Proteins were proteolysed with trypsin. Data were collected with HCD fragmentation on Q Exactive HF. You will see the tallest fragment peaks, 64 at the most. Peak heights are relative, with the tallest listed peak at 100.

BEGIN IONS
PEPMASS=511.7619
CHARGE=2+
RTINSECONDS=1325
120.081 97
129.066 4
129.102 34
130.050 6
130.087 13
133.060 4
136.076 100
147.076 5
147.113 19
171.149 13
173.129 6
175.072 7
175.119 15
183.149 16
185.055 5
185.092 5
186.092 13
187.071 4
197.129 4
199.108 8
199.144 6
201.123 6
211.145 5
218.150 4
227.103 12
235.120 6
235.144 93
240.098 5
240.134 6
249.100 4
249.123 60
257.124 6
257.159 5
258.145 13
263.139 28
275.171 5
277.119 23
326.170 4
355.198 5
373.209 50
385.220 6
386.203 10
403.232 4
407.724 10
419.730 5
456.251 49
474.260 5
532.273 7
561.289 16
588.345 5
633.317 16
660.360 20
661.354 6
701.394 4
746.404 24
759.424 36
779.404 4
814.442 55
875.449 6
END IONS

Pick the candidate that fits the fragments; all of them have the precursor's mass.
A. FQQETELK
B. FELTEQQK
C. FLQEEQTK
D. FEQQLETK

B
Compare the matched b and y ions: 2 for A, 8 for B, 2 for C and 4 for D.

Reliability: 0.99
Fragment annotation: 120.081 imm. F; 129.102 y1-H2O; 130.087 y1-NH3; 147.113 y1; 249.123 a2; 257.159 y2-H2O; 258.145 y2-NH3; 275.171 y2; 277.119 b2; 385.220 y3-H2O; 386.203 y3-NH3; 403.232 y3; 532.273 y4; 633.317 y5; 746.404 y6; 875.449 y7